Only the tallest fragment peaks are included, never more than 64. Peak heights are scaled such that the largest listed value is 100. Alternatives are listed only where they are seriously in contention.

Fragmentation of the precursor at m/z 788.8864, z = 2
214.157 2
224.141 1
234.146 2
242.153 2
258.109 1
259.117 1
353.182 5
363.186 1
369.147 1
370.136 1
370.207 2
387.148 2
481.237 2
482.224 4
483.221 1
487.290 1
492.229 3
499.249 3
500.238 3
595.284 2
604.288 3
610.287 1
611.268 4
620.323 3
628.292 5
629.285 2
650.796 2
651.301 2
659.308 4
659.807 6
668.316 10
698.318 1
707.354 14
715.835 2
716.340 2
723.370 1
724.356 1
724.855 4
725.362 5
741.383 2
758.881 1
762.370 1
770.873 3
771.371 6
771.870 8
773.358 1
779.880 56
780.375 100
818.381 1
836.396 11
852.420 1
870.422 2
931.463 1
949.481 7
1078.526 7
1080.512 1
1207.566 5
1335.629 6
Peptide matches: {"QIQEELESKEESK": 0.99}
Mods: none | Intensity explained: 90% | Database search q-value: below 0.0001 | Protein: Phenylalanine--tRNA ligase alpha subunit (pheS, A0A1G5CGS0) | Residues the ladder does not order: none
Marked peaks: {"precursor-NH3++": 780.38, "precursor-H2O++": 779.88, "y6": 707.35, "y7": 836.40, "y11++": 668.32, "y8": 949.48, "y9": 1078.53, "y11-NH3++": 659.81, "y11": 1335.63, "b5": 628.29, "y10": 1207.57, "b3-NH3": 353.18, "y12++ 13C": 725.36, "y11-H2O++": 659.31, "y12++": 724.86, "b4-NH3": 482.22, "b5-NH3": 611.27, "y4": 492.23, "y5": 620.32, "b4": 499.25, "y10++": 604.29, "internal-IQEE": 500.24, "b6": 741.38, "a2": 214.16, "y12-NH3++": 716.34, "y2": 234.15, "y10-H2O++": 595.28, "b2": 242.15, "internal-QEE": 387.15, "b12++": 715.84, "b3": 370.21, "b7": 870.42, "b4-H2O": 481.24, "b7-H2O": 852.42, "b6-NH3": 724.36, "internal-QE": 258.11, "y3": 363.19, "y7-H2O": 818.38, "b2-H2O": 224.14, "b5-H2O": 610.29, "y8-H2O": 931.46, "b6-H2O": 723.37}

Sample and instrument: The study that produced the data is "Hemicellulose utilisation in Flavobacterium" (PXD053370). Sample from Flavobacterium sp. F52. The proteins underwent trypsin digestion. Instrument = Orbitrap Fusion.